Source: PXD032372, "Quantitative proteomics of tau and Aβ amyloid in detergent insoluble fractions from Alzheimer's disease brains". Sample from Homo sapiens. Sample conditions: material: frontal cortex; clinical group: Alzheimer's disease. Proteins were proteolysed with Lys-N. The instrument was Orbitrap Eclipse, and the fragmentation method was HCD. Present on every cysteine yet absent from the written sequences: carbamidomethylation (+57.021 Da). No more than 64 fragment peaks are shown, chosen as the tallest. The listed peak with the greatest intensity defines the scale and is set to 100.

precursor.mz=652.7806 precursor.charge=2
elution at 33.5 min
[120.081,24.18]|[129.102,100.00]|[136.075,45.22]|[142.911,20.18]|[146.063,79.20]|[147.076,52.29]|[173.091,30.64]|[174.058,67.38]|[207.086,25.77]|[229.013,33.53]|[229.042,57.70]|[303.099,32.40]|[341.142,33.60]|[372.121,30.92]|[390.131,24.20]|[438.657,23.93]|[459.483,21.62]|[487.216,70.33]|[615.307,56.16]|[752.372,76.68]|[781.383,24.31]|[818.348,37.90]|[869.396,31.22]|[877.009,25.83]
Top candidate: [+42.0106]-MESYHKPDQQ 98%
Chemical formula: C55H81N15O20S
Monoisotopic mass: 1303.5503 Da
Mass error: -2.8 ppm
Backbone bonds with an ion: 7 of 9
Species: Homo sapiens
Precursor neutral mass: 1303.547 Da
Annotation: [(146.063, "a1"), (752.372, "y6"), (487.216, "y4"), (174.058, "b1"), (615.307, "y5"), (147.076, "y1"), (136.075, "immonium Y"), (818.348, "b6"), (341.142, "int. PDQ"), (303.099, "b2"), (372.121, "b3-H2O"), (390.131, "b3")]